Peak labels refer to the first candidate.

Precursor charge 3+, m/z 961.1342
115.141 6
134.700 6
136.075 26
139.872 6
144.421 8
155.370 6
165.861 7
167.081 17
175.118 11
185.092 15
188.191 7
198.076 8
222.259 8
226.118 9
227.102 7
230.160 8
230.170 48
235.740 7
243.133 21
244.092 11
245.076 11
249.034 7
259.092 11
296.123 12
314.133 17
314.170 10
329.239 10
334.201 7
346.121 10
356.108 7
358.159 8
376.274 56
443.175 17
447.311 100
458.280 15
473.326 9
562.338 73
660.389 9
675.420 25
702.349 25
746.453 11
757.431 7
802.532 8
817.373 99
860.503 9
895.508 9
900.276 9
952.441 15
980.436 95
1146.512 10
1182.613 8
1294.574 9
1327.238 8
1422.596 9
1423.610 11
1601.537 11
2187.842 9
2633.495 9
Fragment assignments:
y1 +K[TMT6plex] 376.274
y2 +A 447.311
y3 +N[Deamidated] 562.338
y4 +I 675.420
y5 +A 746.453
y6 +N 860.503
b1 +[TMT6plex]-V 329.239
b2 +E 458.280
b4 +ED 702.349
b5 +D 817.373
b6 +Y 980.436
b10 1422.596
b8-H2O 1146.512
a6 952.441
internal PS-H2O 167.081
internal PS 185.092
internal EL 243.133
internal EN 244.092
internal ED 245.076
internal EE 259.092
internal PSE-H2O 296.123
internal PSE 314.133
internal SEE 346.121
internal LED 358.159
internal PSEE 443.175
imm. Y 136.075
tag ion 230.170
b10 M+1 1423.610
ID: [TMT6plex]-VEEDDYPSEELLEDENAIN[Deamidated]AK[TMT6plex]
Match probability: 0.99
Next best: -
Formula: C118[13C]8H195N25[15N]2O49 | Theoretical neutral mass: 2880.3806 Da | Explained intensity: 77% | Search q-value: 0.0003 | From protein: Transport and Golgi organization protein 1 homolog (MIA3, Q5JRA6) | Residues: 720-740 | Protein's organism: Homo sapiens | Order taken from the database: E3-D4, P7-E10, L11-E15

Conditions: This one is from Homo sapiens. Conditions of this sample: strain: HuCCT1; material: biliary tract cancer cells; extract: whole proteome. The protease here was trypsin. The measurements were made on Q Exactive.